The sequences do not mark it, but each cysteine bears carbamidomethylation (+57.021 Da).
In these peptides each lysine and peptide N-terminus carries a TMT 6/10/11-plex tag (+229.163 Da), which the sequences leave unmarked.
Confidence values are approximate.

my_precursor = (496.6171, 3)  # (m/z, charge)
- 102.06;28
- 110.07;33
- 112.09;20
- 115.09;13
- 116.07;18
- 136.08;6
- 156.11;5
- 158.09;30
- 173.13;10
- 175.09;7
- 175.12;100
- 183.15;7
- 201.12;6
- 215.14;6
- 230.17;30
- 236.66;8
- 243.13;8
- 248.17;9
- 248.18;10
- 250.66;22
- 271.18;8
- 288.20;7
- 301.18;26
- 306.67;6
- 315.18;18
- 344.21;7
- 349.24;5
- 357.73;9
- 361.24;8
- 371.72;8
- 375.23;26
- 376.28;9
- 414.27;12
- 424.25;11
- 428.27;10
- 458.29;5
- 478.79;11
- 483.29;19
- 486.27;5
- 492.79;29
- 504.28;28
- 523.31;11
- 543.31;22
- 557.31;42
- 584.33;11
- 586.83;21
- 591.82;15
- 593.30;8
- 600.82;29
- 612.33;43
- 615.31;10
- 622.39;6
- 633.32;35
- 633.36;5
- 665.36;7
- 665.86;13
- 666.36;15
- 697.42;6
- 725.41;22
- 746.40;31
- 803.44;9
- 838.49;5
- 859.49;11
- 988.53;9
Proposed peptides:
1. NREILEESLR (prob. 99%)
Formula: C60[13C]4H111N18[15N]O21; Calculated mass: 1486.8306 Da; Error: -0.8 ppm; Cleavages seen: 9 of 9; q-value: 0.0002; Source protein: Programmed cell death 6-interacting protein (Pdcd6ip, Q9WU78); Location: 447-456; Species: Mus musculus; Stretches of unproven order: none
Peak assignments:
102.06  imm(E)
112.09  imm(R-NH3)
158.09  y1-NH3
173.13  int. SL-CO
175.12  y1
201.12  int. SL
215.14  int. EI-CO
230.17  tag ion
243.13  int. EI
250.66  b2++
271.18  y2-NH3
288.20  y2
306.67  b3-NH3++
315.18  b3++
344.21  b1
371.72  b4++
375.23  y3
428.27  b5++
483.29  b2-NH3
486.27  y4-H2O
492.79  b6++
504.28  y4
557.31  b7++
591.82  b8-H2O++
600.82  b8++
612.33  b3-NH3
615.31  y5-H2O
633.32  y5
725.41  b4-NH3
746.40  y6
838.49  b5-NH3
859.49  y7
988.53  y8

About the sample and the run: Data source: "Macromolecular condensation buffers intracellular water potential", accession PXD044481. The origin of the sample is Mus musculus. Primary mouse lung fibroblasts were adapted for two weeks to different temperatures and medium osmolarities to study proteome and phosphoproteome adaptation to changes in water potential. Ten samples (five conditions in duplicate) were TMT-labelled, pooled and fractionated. Recorded for this sample: material: primary lung fibroblasts; tmt channels: control, hypoosmotic, hyperosmotic, low temperature, high temperature (duplicates) mixed in one run. Protease for the digest: trypsin. Setup: Q Exactive, HCD.